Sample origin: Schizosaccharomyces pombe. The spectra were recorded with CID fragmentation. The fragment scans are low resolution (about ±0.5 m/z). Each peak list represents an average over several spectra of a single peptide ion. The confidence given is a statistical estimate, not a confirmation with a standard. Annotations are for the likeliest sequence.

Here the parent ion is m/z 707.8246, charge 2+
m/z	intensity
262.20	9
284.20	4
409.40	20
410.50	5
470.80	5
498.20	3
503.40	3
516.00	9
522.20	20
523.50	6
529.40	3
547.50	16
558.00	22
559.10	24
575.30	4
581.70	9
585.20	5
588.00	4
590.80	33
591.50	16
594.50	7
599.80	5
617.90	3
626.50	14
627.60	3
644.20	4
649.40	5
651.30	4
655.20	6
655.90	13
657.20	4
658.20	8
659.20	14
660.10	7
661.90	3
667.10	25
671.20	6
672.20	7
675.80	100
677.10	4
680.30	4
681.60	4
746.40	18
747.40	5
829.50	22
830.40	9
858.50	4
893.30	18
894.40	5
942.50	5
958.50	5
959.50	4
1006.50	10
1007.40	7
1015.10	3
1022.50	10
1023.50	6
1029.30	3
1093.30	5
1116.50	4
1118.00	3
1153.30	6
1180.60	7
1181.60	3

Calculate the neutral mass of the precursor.
Mass (neutral) 1413.635 Da, computed as (m/z − 1.00728) × 2.

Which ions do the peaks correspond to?
y2 262.20, y3 409.40, y5 659.20, y6 746.40, y8 1022.50, y9²⁺ 547.50, y10 1180.60, y10²⁺ 590.80, y11²⁺ 626.50, b9 1006.50, b6-H2O 651.30, b5 or y4 522.20, b8 or y7 893.30, y3 iso1 410.50, y5 iso1 660.10, y6 iso1 747.40, b9 iso1 1007.40, y8 iso1 1023.50, y10 iso1 1181.60

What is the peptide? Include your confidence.
1. YASAEM[Oxidation]SHLFSR	99%